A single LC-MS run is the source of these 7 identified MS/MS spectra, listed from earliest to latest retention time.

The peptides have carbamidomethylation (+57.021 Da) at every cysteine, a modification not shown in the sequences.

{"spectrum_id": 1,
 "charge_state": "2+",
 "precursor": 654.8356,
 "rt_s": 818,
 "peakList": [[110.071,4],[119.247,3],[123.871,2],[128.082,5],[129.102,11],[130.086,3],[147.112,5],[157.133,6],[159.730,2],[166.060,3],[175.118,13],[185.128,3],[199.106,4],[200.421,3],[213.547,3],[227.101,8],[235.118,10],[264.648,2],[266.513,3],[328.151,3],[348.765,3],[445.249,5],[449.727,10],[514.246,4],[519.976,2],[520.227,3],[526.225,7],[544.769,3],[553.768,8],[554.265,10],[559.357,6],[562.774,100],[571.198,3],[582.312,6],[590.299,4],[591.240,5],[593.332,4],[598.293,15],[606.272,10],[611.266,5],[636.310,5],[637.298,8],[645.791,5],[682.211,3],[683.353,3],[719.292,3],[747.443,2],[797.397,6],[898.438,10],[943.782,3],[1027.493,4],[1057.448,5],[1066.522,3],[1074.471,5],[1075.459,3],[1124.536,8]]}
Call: LAPETTNHAQAR
Est. probability: 99%
Mods: none | Error: -1.2 ppm | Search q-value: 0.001
Fragment ions:
110.07,imm H
157.13,a2
175.12,y1
185.13,b2
199.11,PE-CO internal
227.10,PE internal
328.15,PET internal
445.25,y4
449.73,y8^2
514.25,y9^2
553.77,y10-H2O^2
554.27,y10-NH3^2
562.77,y10^2
582.31,y5
598.29,y11^2
797.40,y7
898.44,y8
1027.49,y9
1124.54,y10

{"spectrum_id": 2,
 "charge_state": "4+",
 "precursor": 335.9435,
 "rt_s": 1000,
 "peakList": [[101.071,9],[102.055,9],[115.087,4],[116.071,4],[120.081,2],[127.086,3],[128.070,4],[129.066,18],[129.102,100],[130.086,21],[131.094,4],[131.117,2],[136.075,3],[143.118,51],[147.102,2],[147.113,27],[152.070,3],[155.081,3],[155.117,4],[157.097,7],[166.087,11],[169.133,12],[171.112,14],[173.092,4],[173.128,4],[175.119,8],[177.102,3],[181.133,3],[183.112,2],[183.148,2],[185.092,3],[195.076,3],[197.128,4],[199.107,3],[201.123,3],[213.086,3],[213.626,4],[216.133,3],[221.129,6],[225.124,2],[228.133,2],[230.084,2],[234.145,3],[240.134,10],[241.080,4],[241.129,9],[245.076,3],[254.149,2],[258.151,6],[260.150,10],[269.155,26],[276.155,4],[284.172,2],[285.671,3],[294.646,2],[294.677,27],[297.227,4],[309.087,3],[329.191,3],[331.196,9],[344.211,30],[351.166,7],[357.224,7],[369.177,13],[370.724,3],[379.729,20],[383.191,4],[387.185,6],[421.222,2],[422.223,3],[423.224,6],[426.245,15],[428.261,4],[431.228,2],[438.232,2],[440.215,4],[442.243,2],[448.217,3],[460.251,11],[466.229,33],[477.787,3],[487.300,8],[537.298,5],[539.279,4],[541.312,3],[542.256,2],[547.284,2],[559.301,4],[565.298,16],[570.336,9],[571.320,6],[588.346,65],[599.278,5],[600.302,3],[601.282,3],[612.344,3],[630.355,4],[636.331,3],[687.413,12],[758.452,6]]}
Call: EEKPVAVTRPSK
Est. probability: 99%
Mods: none | Error: -0.8 ppm | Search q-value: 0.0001
Fragment ions:
102.06,a1
129.10,y1-H2O
130.09,y1-NH3
143.12,VA-CO internal
147.11,y1
157.10,y3-H2O^2
169.13,PV-CO internal
171.11,VA internal
173.13,VT-CO internal
183.11,VT-H2O internal
185.09,b3-H2O^2
197.13,PV internal
201.12,VT internal
216.13,y2-H2O
234.15,y2
241.08,b2-H2O
285.67,y5-H2O^2
294.68,y5^2
331.20,y3
344.21,y6^2
357.22,VTR internal
369.18,b3-H2O
370.72,y7-H2O^2
379.73,y7^2
387.19,b3
428.26,AVTR internal
442.24,TRPS internal
466.23,b4-H2O
477.79,y9^2
487.30,y4
565.30,b5-H2O
570.34,y5-H2O
571.32,y5-NH3
588.35,y5
636.33,b6-H2O
687.41,y6
758.45,y7

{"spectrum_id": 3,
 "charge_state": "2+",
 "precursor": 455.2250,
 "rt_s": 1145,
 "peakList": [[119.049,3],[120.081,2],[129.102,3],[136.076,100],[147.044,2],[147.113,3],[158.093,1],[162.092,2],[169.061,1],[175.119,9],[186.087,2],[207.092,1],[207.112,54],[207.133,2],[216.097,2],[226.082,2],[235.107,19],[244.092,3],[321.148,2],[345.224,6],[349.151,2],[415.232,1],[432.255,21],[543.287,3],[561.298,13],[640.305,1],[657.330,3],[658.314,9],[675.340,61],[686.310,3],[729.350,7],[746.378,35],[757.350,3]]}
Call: YANESGIR
Est. probability: 99%
Mods: none | Error: +0.3 ppm | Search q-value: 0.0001
Fragment ions:
136.08,imm Y
158.09,y1-NH3
175.12,y1
186.09,AN internal
207.11,a2
216.10,NE-CO internal
226.08,NE-H2O internal
235.11,b2
244.09,NE internal
345.22,y3
349.15,b3
415.23,y4-NH3
432.26,y4
543.29,y5-H2O
561.30,y5
657.33,y6-H2O
658.31,y6-NH3
675.34,y6
729.35,y7-NH3
746.38,y7

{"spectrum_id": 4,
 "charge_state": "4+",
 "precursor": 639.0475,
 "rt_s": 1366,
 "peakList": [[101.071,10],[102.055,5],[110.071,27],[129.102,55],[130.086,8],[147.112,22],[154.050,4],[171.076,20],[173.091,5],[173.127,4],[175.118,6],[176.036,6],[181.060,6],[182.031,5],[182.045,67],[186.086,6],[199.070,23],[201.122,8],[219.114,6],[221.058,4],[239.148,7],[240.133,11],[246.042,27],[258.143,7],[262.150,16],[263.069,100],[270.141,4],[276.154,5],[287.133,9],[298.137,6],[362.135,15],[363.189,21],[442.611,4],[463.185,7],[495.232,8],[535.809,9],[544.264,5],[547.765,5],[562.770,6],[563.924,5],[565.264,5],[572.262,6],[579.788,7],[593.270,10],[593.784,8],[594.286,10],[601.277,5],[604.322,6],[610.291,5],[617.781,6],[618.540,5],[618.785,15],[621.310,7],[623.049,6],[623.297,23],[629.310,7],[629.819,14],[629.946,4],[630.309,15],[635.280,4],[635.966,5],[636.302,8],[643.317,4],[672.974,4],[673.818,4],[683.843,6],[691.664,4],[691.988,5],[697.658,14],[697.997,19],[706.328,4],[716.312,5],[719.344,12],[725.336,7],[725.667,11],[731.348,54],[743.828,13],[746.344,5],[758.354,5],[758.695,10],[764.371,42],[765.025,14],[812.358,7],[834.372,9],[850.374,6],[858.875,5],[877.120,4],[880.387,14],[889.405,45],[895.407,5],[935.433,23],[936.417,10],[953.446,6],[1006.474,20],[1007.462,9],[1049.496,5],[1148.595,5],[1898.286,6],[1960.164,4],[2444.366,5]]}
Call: DM(ox)VTGQKPGHGAGTGHATDDQISEK
Est. probability: 99%
Mods: oxidation on M2 | Error: +1.9 ppm | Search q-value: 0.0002 | Protein: Uncharacterized protein (AXG93_625s1080, A0A176VC84) | Protein positions: 240-264 | Species: Marchantia polymorpha
Fragment ions:
101.07,imm Q
102.06,imm E
110.07,imm H
129.10,y1-H2O
130.09,y1-NH3
147.11,y1
173.09,y3-H2O^2
173.13,VT-CO internal
186.09,GQ internal
199.07,b2-CH4SO
201.12,VT internal
258.14,y2-H2O
263.07,b2
276.15,y2
287.13,TGQ internal
298.14,b3-CH4SO
362.14,b3
363.19,y3
463.19,b4
495.23,y9-NH3^2
562.77,b11^2
572.26,y10^2
593.27,y18^3
604.32,y5
617.78,b13-H2O^2
635.97,y19^3
636.30,y19^3 13C
697.66,y21^3
698.00,y21^3 13C
706.33,y14-H2O^2
719.34,y6
731.35,y22^3
743.83,y15^2
758.35,b7-H2O
764.37,y23^3
812.36,y16^2
834.37,y7
880.39,y18-H2O^2
889.41,y18^2
935.43,y8
953.45,y19^2
1006.47,y9
1049.50,b10-H2O

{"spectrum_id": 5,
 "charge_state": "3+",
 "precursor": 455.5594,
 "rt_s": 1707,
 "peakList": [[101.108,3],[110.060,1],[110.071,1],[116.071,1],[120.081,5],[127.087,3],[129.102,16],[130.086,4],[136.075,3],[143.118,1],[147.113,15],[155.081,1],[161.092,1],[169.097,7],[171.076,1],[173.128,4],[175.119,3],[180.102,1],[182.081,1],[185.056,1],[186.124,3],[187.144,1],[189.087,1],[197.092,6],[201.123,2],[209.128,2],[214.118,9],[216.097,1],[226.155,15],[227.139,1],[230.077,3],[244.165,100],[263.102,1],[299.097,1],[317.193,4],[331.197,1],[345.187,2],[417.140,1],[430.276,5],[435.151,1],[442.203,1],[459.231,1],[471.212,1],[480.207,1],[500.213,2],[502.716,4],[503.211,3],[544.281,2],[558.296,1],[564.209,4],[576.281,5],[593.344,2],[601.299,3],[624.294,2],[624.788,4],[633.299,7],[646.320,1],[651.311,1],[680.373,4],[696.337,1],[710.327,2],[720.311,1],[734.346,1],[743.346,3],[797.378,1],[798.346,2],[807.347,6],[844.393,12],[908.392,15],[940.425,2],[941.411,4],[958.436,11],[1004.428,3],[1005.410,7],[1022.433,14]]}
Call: VNTSRPGM(ox)FDPK
Est. probability: 99%
Mods: oxidation on M8 | Error: +0.7 ppm | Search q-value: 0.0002
Fragment ions:
101.11,imm K
120.08,imm F
127.09,PG-CO internal
129.10,y1-H2O
130.09,y1-NH3
147.11,y1
155.08,PG internal
161.09,TS-CO internal
171.08,TS-H2O internal
180.10,y3^2
186.12,a2
189.09,TS internal
197.09,b2-NH3
214.12,b2
216.10,NT internal
226.16,y2-H2O
227.14,y2-NH3
244.17,y2
263.10,FD internal
345.19,TSR internal
459.23,NTSR internal
544.28,y10-CH4SO^2
558.30,b5
564.21,PGM(ox)FD internal
576.28,y10^2
601.30,y11-CH4SO^2
624.29,y11-H2O^2
624.79,y11-NH3^2
633.30,y11^2
646.32,y6-CH4SO
710.33,y6

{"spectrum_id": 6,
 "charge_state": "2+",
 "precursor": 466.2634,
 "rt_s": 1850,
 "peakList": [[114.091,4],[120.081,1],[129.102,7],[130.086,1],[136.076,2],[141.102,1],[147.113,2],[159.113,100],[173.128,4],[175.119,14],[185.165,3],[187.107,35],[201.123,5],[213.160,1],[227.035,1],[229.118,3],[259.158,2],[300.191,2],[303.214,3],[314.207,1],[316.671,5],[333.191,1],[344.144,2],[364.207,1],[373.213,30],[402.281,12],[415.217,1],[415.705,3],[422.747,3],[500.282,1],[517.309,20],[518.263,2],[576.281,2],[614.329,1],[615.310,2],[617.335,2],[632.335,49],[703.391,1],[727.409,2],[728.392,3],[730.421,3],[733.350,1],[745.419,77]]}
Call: SVIDDVKR
Est. probability: 99%
Mods: none | Error: -1.3 ppm | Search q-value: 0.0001
Fragment ions:
159.11,a2
175.12,y1
185.17,VI-CO internal
187.11,b2
201.12,ID-CO internal
213.16,VI internal
229.12,ID internal
259.16,y4^2
300.19,b3
303.21,y2
316.67,y5^2
344.14,IDD internal
364.21,y6-H2O^2
373.21,y6^2
402.28,y3
415.22,b4
422.75,y7^2
500.28,y4-NH3
517.31,y4
614.33,y5-H2O
615.31,y5-NH3
632.34,y5
727.41,y6-H2O
728.39,y6-NH3
745.42,y6

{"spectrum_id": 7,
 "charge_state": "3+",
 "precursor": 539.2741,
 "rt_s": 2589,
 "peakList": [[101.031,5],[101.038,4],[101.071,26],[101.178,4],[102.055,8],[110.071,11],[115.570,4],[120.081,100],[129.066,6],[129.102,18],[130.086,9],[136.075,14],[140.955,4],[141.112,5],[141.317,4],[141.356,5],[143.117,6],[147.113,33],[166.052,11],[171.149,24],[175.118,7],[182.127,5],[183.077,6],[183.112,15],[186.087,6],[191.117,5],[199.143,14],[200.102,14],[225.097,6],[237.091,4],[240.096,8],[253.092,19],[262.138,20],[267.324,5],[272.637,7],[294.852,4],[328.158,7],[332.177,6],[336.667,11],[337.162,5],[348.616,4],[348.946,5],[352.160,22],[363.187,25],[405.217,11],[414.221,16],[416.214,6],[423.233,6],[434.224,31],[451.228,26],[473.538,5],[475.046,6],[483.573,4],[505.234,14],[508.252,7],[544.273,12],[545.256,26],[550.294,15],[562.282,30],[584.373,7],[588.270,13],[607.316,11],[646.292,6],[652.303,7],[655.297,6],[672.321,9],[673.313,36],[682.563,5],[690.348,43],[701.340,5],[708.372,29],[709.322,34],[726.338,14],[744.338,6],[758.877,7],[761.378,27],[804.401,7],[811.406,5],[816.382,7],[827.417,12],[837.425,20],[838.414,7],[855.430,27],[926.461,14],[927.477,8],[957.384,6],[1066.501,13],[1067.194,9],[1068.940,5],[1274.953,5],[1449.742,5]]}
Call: VVDHVGTFAQQATDK
Est. probability: 99%
Mods: none | Error: +0.2 ppm | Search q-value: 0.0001 | Protein: Uncharacterized protein (AXG93_773s1690, A0A176WA71) | Protein positions: 72-86 | Species: Marchantia polymorpha
Fragment ions:
101.07,imm Q
110.07,imm H
120.08,imm F
129.10,y1-H2O
130.09,y1-NH3
147.11,y1
171.15,a2
199.14,b2
200.10,AQ internal
225.10,DH-CO internal
253.09,DH internal
262.14,y2
272.64,y5-H2O^2
328.16,AQQ internal
336.67,y6-H2O^2
337.16,y6-NH3^2
352.16,VDH internal
363.19,y3
416.21,y4-H2O
423.23,a4
434.22,y4
451.23,b4
544.27,y5-H2O
545.26,y5-NH3
550.29,b5
562.28,y5
607.32,b6
672.32,y6-H2O
673.31,y6-NH3
690.35,y6
708.37,b7
726.34,b14-H2O^2
744.34,y7-NH3
758.88,y14^2
761.38,y7
837.43,b8-H2O
855.43,b8
926.46,b9
1066.50,y10

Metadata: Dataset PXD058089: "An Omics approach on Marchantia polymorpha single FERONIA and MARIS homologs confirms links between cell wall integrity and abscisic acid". The biological source of the sample is Marchantia polymorpha. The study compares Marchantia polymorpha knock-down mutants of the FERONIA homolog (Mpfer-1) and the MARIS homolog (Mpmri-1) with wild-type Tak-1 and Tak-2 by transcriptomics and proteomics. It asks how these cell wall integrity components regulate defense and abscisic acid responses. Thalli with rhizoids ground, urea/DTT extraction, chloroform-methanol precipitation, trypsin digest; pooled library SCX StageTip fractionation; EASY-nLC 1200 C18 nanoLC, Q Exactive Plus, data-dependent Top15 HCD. Sample conditions: run type: fraction series; material: thallus with rhizoids; pooled conditions: Tak-1, Tak-2, Mpfer-1, Mpmri-1; extract: strong cation exchange fractionation; fraction: SCX fraction 7. For digestion, trypsin was used. MS/MS on Q Exactive Plus, fragmentation by HCD.